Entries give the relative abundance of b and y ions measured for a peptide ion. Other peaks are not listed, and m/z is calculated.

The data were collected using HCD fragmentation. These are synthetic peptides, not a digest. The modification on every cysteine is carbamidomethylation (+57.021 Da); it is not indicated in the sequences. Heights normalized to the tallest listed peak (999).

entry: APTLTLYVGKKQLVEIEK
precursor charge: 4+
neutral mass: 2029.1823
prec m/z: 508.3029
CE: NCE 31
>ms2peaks
147.113(206) "y1"
169.097(220) "b2"
270.145(69) "b3"
276.155(148) "y2"
309.179(13) "y5^2"
383.229(45) "b4"
389.239(148) "y3"
391.240(36) "y10^3"
391.573(15) "b11^3"
424.262(163) "y11^3"
429.750(8) "y7^2"
478.617(194) "y12^3"
484.277(129) "b5"
493.798(114) "y8^2"
516.312(38) "y13^3"
518.282(272) "y4"
549.994(84) "y14^3"
557.845(82) "y9^2"
586.356(941) "y10^2"
586.856(638) "b11^2"
587.689(108) "y15^3"
597.361(118) "b6"
617.350(142) "y5"
621.371(138) "y16^3"
635.890(999) "y11^2"
650.885(10) "b12^2"
653.722(205) "y17^3"
707.427(10) "b13^2"
717.422(712) "y12^2"
730.435(86) "y6"
760.424(46) "b7"
773.964(217) "y13^2"
824.488(466) "y14^2"
858.493(99) "y7"
859.492(40) "b8"
881.030(112) "y15^2"
931.554(50) "y16^2"
986.588(79) "y8"
1171.704(37) "y10"
1172.704(21) "b11"
1270.773(13) "y11"

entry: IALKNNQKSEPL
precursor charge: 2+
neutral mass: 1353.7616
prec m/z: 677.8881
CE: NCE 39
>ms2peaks
132.102(55) "y1"
185.128(280) "b2"
229.155(999) "y2"
298.213(26) "b3"
358.197(6) "y3"
426.307(9) "b4"
499.293(14) "b9^2"
529.285(27) "y9^2"
540.350(35) "b5"
563.814(7) "b10^2"
573.324(39) "y5"
585.828(8) "y10^2"
621.346(6) "y11^2"
654.393(26) "b6"
782.452(37) "b7"
815.426(8) "y7"
910.547(11) "b8"
929.469(21) "y8"
997.579(7) "b9"
1057.564(21) "y9"
1126.621(26) "b10"
1170.648(8) "y10"
1241.685(6) "y11"

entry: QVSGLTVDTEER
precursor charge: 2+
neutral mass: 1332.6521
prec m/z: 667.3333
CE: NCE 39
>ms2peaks
175.119(619) "y1"
228.134(163) "b2"
304.162(592) "y2"
315.166(45) "b3"
372.188(25) "b4"
433.204(64) "y3"
534.252(999) "y4"
649.279(419) "y5"
748.347(297) "y6"
800.415(87) "b8"
849.395(639) "y7"
962.479(124) "y8"
1019.500(222) "y9"
1106.532(804) "y10"
1205.601(55) "y11"

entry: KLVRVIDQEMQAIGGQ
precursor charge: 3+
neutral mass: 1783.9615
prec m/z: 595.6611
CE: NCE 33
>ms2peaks
147.076(999) "y1"
204.098(319) "y2"
242.186(24) "b2"
261.119(378) "y3"
341.255(10) "b3"
355.258(4) "b6^2"
374.203(75) "y4"
412.771(12) "b7^2"
445.241(16) "y5"
476.801(25) "b8^2"
497.356(15) "b4"
541.322(190) "b9^2"
573.299(5) "y6"
606.842(154) "b10^2"
670.871(278) "b11^2"
706.390(278) "b12^2"
709.508(42) "b6"
762.932(24) "b13^2"
772.398(11) "y14^2"
791.443(12) "b14^2"
819.953(15) "b15^2"
824.535(56) "b7"
952.594(26) "b8"
1081.636(47) "b9"
1212.677(33) "b10"

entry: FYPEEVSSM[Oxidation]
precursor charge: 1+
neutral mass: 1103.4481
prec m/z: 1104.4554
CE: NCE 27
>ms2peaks
166.053(43) "y1"
253.085(68) "y2"
311.139(47) "b2"
340.117(104) "y3"
408.192(12) "b3"
439.186(110) "y4"
537.234(33) "b4"
568.228(66) "y5"
666.277(153) "b5"
697.271(9) "y6"
765.345(273) "b6"
794.324(999) "y7"
852.377(55) "b7"
939.409(40) "b8"

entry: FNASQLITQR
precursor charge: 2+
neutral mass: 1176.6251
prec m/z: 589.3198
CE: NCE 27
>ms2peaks
175.119(98) "y1"
262.119(999) "b2"
303.178(110) "y2"
333.156(381) "b3"
379.730(25) "y6^2"
404.225(788) "y3"
420.188(91) "b4"
423.246(16) "y7^2"
458.764(20) "y8^2"
515.786(39) "y9^2"
517.309(625) "y4"
548.246(59) "b5"
630.393(630) "y5"
661.330(97) "b6"
758.452(527) "y6"
774.414(59) "b7"
845.484(852) "y7"
875.462(6) "b8"
916.521(941) "y8"
1030.564(126) "y9"

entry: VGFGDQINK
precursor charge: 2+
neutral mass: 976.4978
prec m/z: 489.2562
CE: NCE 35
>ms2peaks
147.113(319) "y1"
157.097(367) "b2"
261.156(379) "y2"
304.166(35) "b3"
361.187(40) "b4"
374.240(180) "y3"
411.211(195) "y7^2"
502.298(155) "y4"
617.325(162) "y5"
674.347(790) "y6"
821.415(354) "y7"
878.437(999) "y8"

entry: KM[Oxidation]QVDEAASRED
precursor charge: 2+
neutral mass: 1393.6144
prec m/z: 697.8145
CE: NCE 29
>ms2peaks
134.045(23) "y1"
276.138(316) "b2"
404.196(83) "b3"
419.188(92) "y3"
503.265(138) "b4"
506.221(212) "y4"
560.249(27) "y10^2"
566.774(151) "b10^2"
577.258(292) "y5"
618.292(253) "b5"
631.296(301) "b11^2"
633.767(400) "y11^2"
648.295(545) "y6"
747.334(99) "b6"
777.337(645) "y7"
818.371(70) "b7"
889.408(89) "b8"
892.364(999) "y8"
991.433(587) "y9"
1119.491(816) "y10"
1266.527(285) "y11"

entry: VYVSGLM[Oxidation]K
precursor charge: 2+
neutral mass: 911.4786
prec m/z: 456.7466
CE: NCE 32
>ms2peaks
147.113(46) "y1"
263.139(743) "b2"
294.148(349) "y2"
325.681(8) "y6^2"
362.207(22) "b3"
407.232(64) "y3"
449.239(7) "b4"
464.254(193) "y4"
551.286(749) "y5"
619.345(4) "b6"
650.354(999) "y6"
813.417(283) "y7"

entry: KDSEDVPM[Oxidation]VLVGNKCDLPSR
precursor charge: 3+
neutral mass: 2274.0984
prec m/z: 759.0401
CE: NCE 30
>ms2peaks
175.119(126) "y1"
244.129(50) "b2"
359.204(281) "y3"
438.224(81) "y7^2"
459.697(116) "b8^2"
460.204(91) "b4"
472.288(489) "y4"
495.245(95) "y8^2"
509.232(77) "b9^2"
523.756(172) "y9^2"
565.774(40) "b10^2"
573.290(129) "y10^2"
575.231(102) "b5"
587.315(103) "y5"
629.832(83) "y11^2"
674.299(305) "b6"
679.366(47) "y12^2"
747.345(317) "y6"
801.411(999) "y14^2"
875.440(66) "y7"
902.416(66) "b16^2"
918.387(176) "b8"
989.483(137) "y8"
1017.456(161) "b9"
1046.505(615) "y9"
1130.540(129) "b10"
1145.573(407) "y10"
1258.657(215) "y11"
1357.726(71) "y12"